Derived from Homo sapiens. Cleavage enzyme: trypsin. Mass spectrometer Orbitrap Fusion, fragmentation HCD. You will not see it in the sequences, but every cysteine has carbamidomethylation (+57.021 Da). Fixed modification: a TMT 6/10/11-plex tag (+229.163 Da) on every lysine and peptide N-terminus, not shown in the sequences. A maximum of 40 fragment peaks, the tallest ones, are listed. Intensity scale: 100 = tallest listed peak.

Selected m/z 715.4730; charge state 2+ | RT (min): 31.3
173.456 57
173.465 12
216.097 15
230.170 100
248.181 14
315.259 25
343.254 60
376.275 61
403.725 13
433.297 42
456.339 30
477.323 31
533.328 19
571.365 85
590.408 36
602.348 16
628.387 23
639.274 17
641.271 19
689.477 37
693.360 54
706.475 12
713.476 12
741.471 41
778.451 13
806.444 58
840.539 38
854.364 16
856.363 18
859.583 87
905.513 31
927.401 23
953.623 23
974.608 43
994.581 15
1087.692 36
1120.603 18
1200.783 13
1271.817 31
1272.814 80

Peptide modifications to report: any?
The answer is no.

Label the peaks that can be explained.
{"376.275": "y1", "477.323": "y2", "590.408": "y3", "689.477": "y4", "859.583": "y6", "974.608": "y7", "1087.692": "y8", "343.254": "b1", "456.339": "b2", "571.365": "b3", "628.387": "b4", "741.471": "b5", "840.539": "b6", "953.623": "b7", "315.259": "a1", "713.476": "a5", "706.475": "parent-H2O(2+)", "230.170": "tag ion"}

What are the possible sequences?
LIDGIVLTK (confidence 99%)

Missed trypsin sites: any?
There are none.